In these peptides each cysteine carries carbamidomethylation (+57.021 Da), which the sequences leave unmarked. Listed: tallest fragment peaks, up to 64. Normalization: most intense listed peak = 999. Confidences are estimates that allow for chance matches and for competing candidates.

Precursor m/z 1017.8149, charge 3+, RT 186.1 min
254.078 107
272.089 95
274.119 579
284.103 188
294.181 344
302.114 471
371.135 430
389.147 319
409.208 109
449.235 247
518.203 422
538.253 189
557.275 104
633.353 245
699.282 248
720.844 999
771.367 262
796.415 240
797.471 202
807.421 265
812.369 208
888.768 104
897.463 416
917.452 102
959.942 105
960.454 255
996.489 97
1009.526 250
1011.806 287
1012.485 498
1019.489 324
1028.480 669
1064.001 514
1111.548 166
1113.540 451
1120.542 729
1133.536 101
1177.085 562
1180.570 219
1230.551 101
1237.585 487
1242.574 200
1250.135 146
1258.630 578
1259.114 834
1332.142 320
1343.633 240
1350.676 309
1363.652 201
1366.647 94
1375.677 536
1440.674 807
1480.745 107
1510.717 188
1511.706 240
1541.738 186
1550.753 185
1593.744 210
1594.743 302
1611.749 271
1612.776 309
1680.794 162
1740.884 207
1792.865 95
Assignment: DWSFYILAHTEFTPTETDTYACRVK, probability 0.99
Molecular formula: C139H199N33O43S
Monoisotopic mass: 3050.4120 Da
Mass error: +3.6 ppm
Explained intensity: 73%
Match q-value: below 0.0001
Protein match: Beta-2-microglobulin (B2m, P01887)
Location: 79-103
Residues whose order the peaks leave open: D1-W2, T10-E11, A21-K25
Peaks accounted for:
- 274.119: a2+
- 284.103: b2-H2O+
- 302.114: b2+
- 371.135: b3-H2O+
- 389.147: b3+
- 449.235: y7++
- 518.203: b4-H2O+
- 557.275: y9++
- 633.353: y5+
- 699.282: b5+
- 720.844: y12++
- 771.367: y13++
- 796.415: y6+
- 812.369: b6+
- 897.463: y7+
- 917.452: y23+++
- 959.942: y16++
- 996.489: b8+
- 1011.806: prec-H2O+++
- 1012.485: y8+
- 1019.489: y17-H2O++
- 1028.480: y17++
- 1064.001: y18++
- 1111.548: y19-H2O++
- 1113.540: y9+
- 1120.542: y19++
- 1133.536: b9+
- 1177.085: y20++
- 1242.574: y10+
- 1258.630: y21++
- 1332.142: y22++
- 1343.633: y11+
- 1363.652: b11+
- 1366.647: y23-H2O++
- 1375.677: y23++
- 1440.674: y12+
- 1510.717: b12+
- 1541.738: y13+
- 1593.744: b13-H2O+
- 1594.743: b13-H2O+ isotope
- 1611.749: b13+
Probably mixed in: LKLEAELGNMQGLVEDFK/2 at m/z 1017.54, with y2+ 294.181, y3+ 409.208, y4+ 538.253, y10+ 1180.570, y11+ 1237.585, y12+ 1350.676, y14+ 1550.753, b16+ 1740.884

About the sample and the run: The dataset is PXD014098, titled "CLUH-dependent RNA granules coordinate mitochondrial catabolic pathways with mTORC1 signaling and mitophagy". Sampled organism(s): Mus musculus. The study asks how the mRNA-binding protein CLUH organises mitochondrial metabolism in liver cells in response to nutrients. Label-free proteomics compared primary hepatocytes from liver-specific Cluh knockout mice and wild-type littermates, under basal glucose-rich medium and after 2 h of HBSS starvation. Cleaved with trypsin. MS instrument: Q Exactive | fragmentation: HCD.